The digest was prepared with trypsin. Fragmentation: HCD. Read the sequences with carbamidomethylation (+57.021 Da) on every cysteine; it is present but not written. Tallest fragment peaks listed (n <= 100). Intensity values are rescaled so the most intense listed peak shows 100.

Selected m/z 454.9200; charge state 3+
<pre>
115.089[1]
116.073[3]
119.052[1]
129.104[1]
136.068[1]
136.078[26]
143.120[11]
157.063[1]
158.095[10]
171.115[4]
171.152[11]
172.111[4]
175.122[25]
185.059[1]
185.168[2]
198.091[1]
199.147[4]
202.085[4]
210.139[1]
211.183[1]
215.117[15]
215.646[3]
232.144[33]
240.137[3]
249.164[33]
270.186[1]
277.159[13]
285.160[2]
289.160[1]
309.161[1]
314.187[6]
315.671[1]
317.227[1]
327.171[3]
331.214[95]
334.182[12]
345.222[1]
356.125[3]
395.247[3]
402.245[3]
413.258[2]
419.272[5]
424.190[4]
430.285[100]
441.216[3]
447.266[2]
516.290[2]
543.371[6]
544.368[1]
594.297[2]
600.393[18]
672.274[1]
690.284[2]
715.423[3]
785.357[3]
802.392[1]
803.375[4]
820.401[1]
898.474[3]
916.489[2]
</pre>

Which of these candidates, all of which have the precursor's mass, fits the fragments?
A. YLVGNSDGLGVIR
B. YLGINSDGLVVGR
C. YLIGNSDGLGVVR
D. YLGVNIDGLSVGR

Option: B; peptide: YLGINSDGLVVGR. The b and y ion matches total 2 for A, 11 for B, 9 for C and 5 for D.

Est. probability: 0.99
Ion assignments:
immonium Y	136.078
int LG-CO	143.120
y1-NH3+	158.095
int LG	171.115
int VV-CO	171.152
y1+	175.122
int VV	199.147
int NS	202.085
y2-NH3+	215.117
y4++	215.646
y2+	232.144
a2+	249.164
int GLV	270.186
b2+	277.159
int GIN	285.160
y3-NH3+	314.187
y3+	331.214
b3+	334.182
y4-NH3+	413.258
a4+	419.272
y4+	430.285
b4+	447.266
y5+	543.371
y6+	600.393
y7+	715.423
b8-H2O+	802.392
b8-NH3+	803.375
b8+	820.401